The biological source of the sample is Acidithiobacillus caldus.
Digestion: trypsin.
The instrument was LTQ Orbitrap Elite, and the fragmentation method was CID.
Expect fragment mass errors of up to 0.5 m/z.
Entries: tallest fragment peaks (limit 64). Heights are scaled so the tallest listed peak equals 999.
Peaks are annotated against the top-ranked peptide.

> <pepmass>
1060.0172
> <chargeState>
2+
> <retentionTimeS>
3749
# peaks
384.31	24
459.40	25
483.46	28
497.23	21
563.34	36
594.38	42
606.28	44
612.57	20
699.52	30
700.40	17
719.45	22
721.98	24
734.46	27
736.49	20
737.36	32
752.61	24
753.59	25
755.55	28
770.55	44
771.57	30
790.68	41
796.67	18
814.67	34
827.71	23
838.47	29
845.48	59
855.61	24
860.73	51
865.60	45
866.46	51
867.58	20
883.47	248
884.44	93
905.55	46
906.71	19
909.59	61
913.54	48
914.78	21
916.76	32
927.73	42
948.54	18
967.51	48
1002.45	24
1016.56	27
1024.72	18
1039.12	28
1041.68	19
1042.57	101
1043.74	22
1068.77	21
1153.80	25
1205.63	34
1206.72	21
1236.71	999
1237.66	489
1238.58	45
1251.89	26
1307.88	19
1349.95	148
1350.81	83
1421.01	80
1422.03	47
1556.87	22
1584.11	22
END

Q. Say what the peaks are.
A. {"y5": 563.34, "y7": 719.45, "y8": 790.68, "y9": 905.55, "y10": 1068.77, "y12": 1236.71, "y13": 1349.95, "y14": 1421.01, "y15": 1584.11, "b5": 699.52, "b6": 770.55, "b7": 883.47, "b14": 1556.87, "b6-H2O": 752.61, "b6-NH3": 753.59, "b7-H2O": 865.60, "b7-NH3": 866.46, "a7": 855.61, "b5 isotope": 700.40, "b7-NH3 isotope": 867.58, "b7 isotope": 884.44, "y9 isotope": 906.71, "y12 isotope": 1237.66, "y13 isotope": 1350.81, "y14 isotope": 1422.03}

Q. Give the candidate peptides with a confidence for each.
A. FMEQYALPAYDAGVLTSSR (high, 99%)

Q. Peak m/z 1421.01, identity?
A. The peak at m/z 1421.01 is the ion y14, which here means the last 14 residues (ALPAYDAGVLTSSR), charge 1+.

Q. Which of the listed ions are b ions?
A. b5, b6, b7 and b14.

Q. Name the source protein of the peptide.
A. Aspartyl/glutamyl-tRNA(Asn/Gln) amidotransferase subunit B (gatB, A0A1E7YM03), residues 305 to 323.

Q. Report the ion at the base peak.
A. m/z 1236.71 is assigned as y12, that is, the last 12 residues (PAYDAGVLTSSR), charge 1+.